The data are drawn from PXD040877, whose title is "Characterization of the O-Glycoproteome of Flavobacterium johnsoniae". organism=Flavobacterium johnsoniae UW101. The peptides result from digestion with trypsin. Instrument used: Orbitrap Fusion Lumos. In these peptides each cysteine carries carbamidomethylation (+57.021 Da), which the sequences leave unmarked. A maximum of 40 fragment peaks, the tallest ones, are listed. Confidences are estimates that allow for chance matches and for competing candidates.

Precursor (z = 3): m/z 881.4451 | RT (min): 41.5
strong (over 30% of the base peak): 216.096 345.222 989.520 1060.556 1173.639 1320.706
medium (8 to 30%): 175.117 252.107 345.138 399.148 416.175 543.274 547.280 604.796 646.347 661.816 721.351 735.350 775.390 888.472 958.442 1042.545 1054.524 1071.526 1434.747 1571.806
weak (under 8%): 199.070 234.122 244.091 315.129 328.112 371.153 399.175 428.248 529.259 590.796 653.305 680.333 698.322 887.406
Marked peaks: 175.117: y1; 199.070: b2-NH3; 216.096: b2; 244.091: internal-NE; 252.107: internal-HN; 315.129: internal-NEA; 328.112: b3-NH3; 345.138: b3; 345.222: y3; 399.148: b4-NH3; 399.175: internal-HNF; 416.175: b4; 428.248: internal-AIDK; 529.259: b5; 547.280: y5; 604.796: b11++; 646.347: y6; 653.305: b12-NH3++; 661.816: b12++; 735.350: b13++; 775.390: y7; 887.406: b8; 888.472: y8; 958.442: b9; 989.520: y9; 1042.545: y10-H2O; 1060.556: y10; 1071.526: b10; 1173.639: y11; 1320.706: y12; 1434.747: y13; 1571.806: y14
Candidate: TNEAIDKN[+0.9840]AIHNFIATLEVSDAVR
Match probability: 0.95
Not ruled out: none in contention
Modified residues: deamidation on N8; Intensity explained: 92%; Cleavages seen: 18 of 23; From protein: Adenylosuccinate lyase (Fjoh_5015, A5F9V7); Stretches of unproven order: T1-N2, D6-N8, S20-D21, A22-V23